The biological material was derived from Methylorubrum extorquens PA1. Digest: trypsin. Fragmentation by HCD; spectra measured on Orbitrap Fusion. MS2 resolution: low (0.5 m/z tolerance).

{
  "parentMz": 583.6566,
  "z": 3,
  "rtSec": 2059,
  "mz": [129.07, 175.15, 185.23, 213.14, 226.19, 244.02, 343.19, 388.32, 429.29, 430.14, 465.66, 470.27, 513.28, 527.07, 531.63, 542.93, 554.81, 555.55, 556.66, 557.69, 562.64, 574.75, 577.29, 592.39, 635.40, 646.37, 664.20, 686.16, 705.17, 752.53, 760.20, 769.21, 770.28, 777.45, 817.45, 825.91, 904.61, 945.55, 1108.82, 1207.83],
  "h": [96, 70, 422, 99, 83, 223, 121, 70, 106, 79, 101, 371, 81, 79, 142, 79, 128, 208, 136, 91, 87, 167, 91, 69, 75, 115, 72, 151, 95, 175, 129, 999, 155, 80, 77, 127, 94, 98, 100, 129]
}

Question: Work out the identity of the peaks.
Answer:
mz,ion
531.63,y4
646.37,y5
388.32,y6^2+
945.55,y8
1108.82,y9
554.81,y9^2+
1207.83,y10
769.21,y13^2+
825.91,y14^2+
213.14,b2
752.53,b13^2+
760.20,y13-H2O^2+
185.23,a2
513.28,y13^3+ or y4-H2O

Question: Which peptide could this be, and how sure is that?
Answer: VISNKVYGLEDERVK
How sure: almost certain, 99%
Runners-up: none found

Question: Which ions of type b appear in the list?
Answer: b2 and b13.

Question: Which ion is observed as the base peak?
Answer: That's y13^2+ at m/z 769.21, in other words the last 13 residues (SNKVYGLEDERVK), charge 2+.

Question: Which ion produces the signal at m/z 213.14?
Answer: m/z 213.14, ion b2, the first 2 residues (VI), charge 1+.

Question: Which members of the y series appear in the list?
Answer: y4, y5, y6, y8, y9, y10, y13 and y14.